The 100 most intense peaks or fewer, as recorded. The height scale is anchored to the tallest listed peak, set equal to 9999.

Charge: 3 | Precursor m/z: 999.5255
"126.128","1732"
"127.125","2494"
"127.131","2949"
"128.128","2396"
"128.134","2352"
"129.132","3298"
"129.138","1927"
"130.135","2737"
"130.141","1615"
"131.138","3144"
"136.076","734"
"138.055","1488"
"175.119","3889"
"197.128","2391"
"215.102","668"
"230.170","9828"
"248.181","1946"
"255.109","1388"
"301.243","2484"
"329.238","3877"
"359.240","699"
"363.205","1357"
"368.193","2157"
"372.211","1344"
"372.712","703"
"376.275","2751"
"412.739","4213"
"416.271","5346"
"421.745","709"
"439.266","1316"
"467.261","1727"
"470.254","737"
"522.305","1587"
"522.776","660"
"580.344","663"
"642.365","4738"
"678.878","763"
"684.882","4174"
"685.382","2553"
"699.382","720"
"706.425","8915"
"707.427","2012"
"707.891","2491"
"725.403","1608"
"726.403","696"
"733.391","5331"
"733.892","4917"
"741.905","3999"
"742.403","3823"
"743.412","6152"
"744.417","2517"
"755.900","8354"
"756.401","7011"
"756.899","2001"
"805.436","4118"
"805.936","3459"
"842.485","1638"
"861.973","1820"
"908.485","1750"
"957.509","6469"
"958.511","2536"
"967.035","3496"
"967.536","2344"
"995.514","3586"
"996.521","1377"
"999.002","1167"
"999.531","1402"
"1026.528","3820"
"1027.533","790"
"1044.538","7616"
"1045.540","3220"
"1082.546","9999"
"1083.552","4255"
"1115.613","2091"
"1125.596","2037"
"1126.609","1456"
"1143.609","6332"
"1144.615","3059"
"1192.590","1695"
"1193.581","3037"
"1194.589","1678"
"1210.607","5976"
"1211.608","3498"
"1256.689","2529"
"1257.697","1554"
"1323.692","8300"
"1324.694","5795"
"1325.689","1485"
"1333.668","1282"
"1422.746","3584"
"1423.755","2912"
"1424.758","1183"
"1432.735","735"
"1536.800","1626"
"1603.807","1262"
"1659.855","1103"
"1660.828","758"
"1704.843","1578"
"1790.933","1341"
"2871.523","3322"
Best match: (tmt)-VSPETVDSVIM(ox)GNVLQSSSDAIYLAR
How sure: fairly high
Bonds covered: 20 of 25 | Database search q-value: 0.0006 | Measured neutral mass: 2995.555 Da
Annotated peaks: 175.119 = y1, 359.240 = y3, 522.305 = y4, 706.425 = y6, 908.485 = y8, 995.514 = y9, 1082.546 = y10, 1210.607 = y11, 1323.692 = y12, 1422.746 = y13, 1536.800 = y14, 329.238 = b1, 416.271 = b2, 642.365 = b4, 743.412 = b5, 842.485 = b6, 957.509 = b7, 1044.538 = b8, 1143.609 = b9, 1256.689 = b10, 1192.590 = y11-H2O, 1193.581 = y11-NH3, 725.403 = b5-H2O, 1026.528 = b8-H2O, 1125.596 = b9-H2O, 301.243 = a1, 1115.613 = a9, 215.102 = int VD, 136.076 = imm(Y), 230.170 = cleaved tag, 126.128 = reporter, 127.125 = reporter, 127.131 = reporter, 128.128 = reporter, 128.134 = reporter, 129.132 = reporter, 129.138 = reporter, 130.135 = reporter, 130.141 = reporter, 131.138 = reporter, 707.427 = y6 M+1, 726.403 = b5-H2O M+1, 744.417 = b5 M+1, 958.511 = b7 M+1, 996.521 = y9 M+1, 1027.533 = b8-H2O M+1, 1045.540 = b8 M+1, 1083.552 = y10 M+1, 1126.609 = b9-H2O M+1, 1144.615 = b9 M+1, 1194.589 = y11-NH3 M+1, 1211.608 = y11 M+1, 1257.697 = b10 M+1, 1324.694 = y12 M+1, 1325.689 = y12 M+2, 1423.755 = y13 M+1, 1424.758 = y13 M+2

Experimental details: Taxonomy: Homo sapiens. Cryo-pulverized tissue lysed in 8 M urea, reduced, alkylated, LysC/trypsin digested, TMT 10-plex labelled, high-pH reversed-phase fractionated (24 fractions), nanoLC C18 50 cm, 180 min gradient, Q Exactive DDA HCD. Experimental condition: material: lung tissue; clinical group: never-smoker lung adenocarcinoma without EGFR or ALK alteration; extract: tryptic peptides, high-pH reversed-phase fraction, global proteome; fraction: 9. Cleaved with trypsin. Fragmentation by HCD; spectra measured on Q Exactive.